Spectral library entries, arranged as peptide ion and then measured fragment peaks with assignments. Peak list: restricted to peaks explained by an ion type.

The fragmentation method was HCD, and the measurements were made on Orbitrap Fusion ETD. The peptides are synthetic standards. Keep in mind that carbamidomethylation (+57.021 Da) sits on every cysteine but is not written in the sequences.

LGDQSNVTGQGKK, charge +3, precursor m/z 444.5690
101.070/0.22 immonium Q; 129.102/0.75 y1-H2O; 130.086/0.19 y1-NH3; 143.118/0.09 a2;
147.113/0.28 y1; 171.112/0.17 b2; 173.056/0.05 GD internal; 173.128/0.17 VT-CO internal;
186.088/0.04 GQ internal; 186.123/0.18 GK internal; 201.124/0.07 VT internal; 202.082/0.05 SN internal;
244.093/0.14 DQ internal; 275.207/0.07 y2; 286.139/0.06 b3; 301.116/0.05 GDQ internal;
309.681/0.07 y6^2; 332.229/0.19 y3; 388.147/0.05 GDQS internal; 396.193/0.05 b4-H2O;
414.198/0.07 b4; 438.894/0.08 precursor-NH3^3; 459.750/0.07 y9^2; 460.288/0.04 y4;
483.224/0.06 b5-H2O; 514.778/0.07 y10-H2O^2; 515.270/0.34 y10-NH3^2; 517.312/0.60 y5;
523.781/0.08 y10^2; 581.297/0.18 y11^2; 598.249/0.07 b6-NH3; 601.300/0.07 y12-NH3^2;
609.807/0.70 y12^2; 615.278/0.18 b6; 618.358/1.00 y6; 717.422/0.18 y7;
831.466/0.18 y8; 901.483/0.06 y9-NH3; 918.508/0.32 y9
Posterior probability: 0.99